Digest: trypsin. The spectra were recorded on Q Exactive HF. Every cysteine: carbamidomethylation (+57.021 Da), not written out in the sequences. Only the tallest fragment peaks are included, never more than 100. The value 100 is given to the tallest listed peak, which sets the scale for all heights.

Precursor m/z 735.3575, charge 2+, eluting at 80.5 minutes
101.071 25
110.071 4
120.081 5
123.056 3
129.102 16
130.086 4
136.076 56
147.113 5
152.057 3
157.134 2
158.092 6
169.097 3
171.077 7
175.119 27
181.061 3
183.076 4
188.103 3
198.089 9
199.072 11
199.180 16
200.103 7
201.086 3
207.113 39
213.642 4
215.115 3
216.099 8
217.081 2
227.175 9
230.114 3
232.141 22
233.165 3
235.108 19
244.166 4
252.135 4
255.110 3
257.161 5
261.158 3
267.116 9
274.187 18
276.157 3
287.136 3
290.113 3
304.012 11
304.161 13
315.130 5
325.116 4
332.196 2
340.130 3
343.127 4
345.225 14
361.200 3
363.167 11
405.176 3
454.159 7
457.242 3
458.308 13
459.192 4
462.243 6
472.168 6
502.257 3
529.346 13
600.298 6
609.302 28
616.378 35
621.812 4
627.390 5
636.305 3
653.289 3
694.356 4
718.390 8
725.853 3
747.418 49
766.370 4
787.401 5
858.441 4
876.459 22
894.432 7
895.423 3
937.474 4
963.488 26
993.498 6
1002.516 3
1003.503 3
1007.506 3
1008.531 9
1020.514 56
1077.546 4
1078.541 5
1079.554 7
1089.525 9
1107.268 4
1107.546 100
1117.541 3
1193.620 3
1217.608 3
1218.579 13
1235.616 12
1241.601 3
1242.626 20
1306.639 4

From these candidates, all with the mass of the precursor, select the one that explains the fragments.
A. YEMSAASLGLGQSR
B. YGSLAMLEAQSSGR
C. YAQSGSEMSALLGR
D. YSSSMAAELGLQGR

C = YAQSGSEMSALLGR. Counting the matched b and y ions gives 2 for A, 3 for B, 15 for C and 3 for D.

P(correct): 0.99
What each peak is: y(11) at 1107.546, y(10) at 1020.514, Imm-Y at 136.076, y(7) at 747.418, a(2) at 207.113, y(6) at 616.378, y(12)-H2O²⁺ at 609.302, y(1) at 175.119, y(9) at 963.488, Imm-Q at 101.071, y(2) at 232.141, y(8) at 876.459, b(2) at 235.108, internal-LL-CO at 199.180, y(3) at 345.225, y(12)-NH3 at 1218.579, y(5) at 529.346, y(4) at 458.308, y(12) at 1235.616, b(3) at 363.167, internal-SE-H2O at 199.072, internal-LL at 227.175, internal-QS-H2O at 198.089, internal-QS at 216.099, internal-AQ at 200.103, y(1)-NH3 at 158.092, y(13) at 1306.639, internal-AQS at 287.136, internal-QS-CO at 188.103, y(2)-NH3 at 215.115, internal-SE at 217.081